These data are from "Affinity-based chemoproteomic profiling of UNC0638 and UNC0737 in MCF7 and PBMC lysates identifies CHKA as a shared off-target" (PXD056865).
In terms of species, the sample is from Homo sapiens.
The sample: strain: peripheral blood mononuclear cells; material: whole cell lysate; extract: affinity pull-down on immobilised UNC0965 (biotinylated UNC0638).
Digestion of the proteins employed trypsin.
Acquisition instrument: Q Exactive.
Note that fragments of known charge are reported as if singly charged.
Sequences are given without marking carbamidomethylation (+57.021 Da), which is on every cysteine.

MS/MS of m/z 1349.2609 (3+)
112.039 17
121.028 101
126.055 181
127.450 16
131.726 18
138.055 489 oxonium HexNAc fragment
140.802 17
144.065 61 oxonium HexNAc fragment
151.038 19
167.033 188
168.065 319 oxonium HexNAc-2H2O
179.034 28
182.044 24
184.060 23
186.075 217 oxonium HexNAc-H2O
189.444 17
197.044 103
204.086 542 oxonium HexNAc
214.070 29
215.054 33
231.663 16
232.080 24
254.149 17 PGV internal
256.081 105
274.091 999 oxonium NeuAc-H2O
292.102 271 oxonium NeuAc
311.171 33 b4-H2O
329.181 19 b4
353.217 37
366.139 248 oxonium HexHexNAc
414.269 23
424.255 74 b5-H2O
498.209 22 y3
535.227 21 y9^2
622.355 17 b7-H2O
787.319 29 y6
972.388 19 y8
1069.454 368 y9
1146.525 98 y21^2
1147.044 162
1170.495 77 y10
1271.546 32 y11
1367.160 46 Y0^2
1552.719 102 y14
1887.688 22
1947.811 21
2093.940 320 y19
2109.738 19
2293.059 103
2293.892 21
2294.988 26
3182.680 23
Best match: GIASLPTPGVQCPALTTPGQGTMYCR with O-linked sugar of composition HexNAc2Hex2NeuAc2 (+1312.455 Da) (unlocalised), probability 0.90
Measured neutral mass: 4044.761 Da